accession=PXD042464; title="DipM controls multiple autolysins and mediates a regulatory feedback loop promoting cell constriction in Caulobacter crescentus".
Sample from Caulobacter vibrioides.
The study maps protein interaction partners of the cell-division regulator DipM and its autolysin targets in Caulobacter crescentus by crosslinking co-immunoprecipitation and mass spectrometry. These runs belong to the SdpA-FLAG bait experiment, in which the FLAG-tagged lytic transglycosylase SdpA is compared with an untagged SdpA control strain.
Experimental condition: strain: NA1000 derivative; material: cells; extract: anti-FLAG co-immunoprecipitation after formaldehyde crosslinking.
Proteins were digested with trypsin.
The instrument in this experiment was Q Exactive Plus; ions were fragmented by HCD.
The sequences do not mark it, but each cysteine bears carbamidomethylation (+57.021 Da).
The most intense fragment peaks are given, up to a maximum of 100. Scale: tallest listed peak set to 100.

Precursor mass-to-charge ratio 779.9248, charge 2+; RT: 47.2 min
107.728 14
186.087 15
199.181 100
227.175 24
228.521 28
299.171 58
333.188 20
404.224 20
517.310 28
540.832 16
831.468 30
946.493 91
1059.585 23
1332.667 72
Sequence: ILGTDIDTNVLATGR, confident
Calculated monoisotopic mass: 1557.8362 Da | Matched intensity: 76% | Cleavages seen: 7 of 14 | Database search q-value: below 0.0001 | Organism: Caulobacter vibrioides | Observed mass: 1557.835 Da
Peak annotations:
| m/z | ion |
|---|---|
| 199.181 | a2 |
| 227.175 | b2 |
| 333.188 | y3 |
| 404.224 | y4 |
| 517.310 | y5 |
| 831.468 | y8 |
| 946.493 | y9 |
| 1059.585 | y10 |
| 1332.667 | y13 |